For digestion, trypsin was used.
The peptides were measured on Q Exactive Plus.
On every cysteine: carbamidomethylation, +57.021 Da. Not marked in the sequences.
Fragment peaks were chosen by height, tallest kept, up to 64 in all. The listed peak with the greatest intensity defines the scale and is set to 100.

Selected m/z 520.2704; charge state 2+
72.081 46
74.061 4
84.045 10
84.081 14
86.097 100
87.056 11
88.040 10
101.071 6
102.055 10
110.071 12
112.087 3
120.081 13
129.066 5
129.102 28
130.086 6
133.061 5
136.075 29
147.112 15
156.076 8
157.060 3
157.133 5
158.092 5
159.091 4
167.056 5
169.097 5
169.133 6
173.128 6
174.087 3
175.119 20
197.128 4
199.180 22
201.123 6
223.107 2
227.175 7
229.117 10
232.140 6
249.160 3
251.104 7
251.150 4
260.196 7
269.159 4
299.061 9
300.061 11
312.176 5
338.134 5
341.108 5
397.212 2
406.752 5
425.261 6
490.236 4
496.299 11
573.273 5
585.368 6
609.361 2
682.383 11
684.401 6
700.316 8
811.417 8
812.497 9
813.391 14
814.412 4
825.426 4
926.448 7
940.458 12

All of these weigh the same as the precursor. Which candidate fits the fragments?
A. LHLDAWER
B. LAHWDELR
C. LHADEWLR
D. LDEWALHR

(D)

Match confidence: 0.99
Annotated peaks: 175.119 is y(1) +R | 312.176 is y(2) +H | 425.261 is y(3) +L | 496.299 is y(4) +A | 682.383 is y(5) +W | 811.417 is y(6) +E | 926.448 is y(7) +D | 229.117 is b(2) +LD | 158.092 is y(1)-17 | 397.212 is y(6)-18^2+ | 201.123 is a(2) | 84.045 is imm. E-18 | 86.097 is imm. L/I | 88.040 is imm. D | 102.055 is imm. E | 110.071 is imm. H | 112.087 is imm. R-17 | 159.091 is imm. W